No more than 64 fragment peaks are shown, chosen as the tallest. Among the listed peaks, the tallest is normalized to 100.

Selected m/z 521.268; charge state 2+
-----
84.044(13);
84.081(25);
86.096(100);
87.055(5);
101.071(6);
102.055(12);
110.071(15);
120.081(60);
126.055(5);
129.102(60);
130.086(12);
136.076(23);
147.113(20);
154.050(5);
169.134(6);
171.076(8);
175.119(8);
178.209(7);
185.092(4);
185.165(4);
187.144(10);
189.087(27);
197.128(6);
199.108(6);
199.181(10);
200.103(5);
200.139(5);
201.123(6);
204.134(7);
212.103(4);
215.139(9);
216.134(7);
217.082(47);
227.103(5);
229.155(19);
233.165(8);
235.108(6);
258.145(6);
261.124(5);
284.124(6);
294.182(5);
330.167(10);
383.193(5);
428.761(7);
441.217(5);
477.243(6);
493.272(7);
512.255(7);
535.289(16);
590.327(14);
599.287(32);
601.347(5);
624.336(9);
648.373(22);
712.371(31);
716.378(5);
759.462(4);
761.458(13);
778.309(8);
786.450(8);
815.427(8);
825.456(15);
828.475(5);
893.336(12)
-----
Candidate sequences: {"SEILSAM(ox)FK": "99%"}
Modified residues: oxidation on M7 | Chemical formula: C46H76N10O15S | Explained intensity: 62% | Cleavages seen: 7 of 8 | Observed mass: 1040.521 Da | Stretches of unproven order: S1-E2
Identified fragments:
y1+ 147.113
y2+ 294.182
y3+ 441.217
y4+ 512.255
y5+ 599.287
y6+ 712.371
y7+ 825.456
b2+ 217.082
b3+ 330.167
y1-H2O+ 129.102
y1-NH3+ 130.086
y5-CH4SO+ 535.289
y6-CH4SO+ 648.373
y7-CH4SO+ 761.458
a2+ 189.087
int. LS 201.123
imm. E-H2O 84.044
imm. K-NH3 84.081
imm. L/I 86.096
imm. E 102.055
imm. F 120.081

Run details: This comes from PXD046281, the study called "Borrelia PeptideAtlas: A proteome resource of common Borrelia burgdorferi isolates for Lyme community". Taxonomy: Borreliella burgdorferi. The sample: run type: fraction series; strain: B31-5A4; extract: total proteome, high pH reversed-phase fractionation; fraction: fraction 6.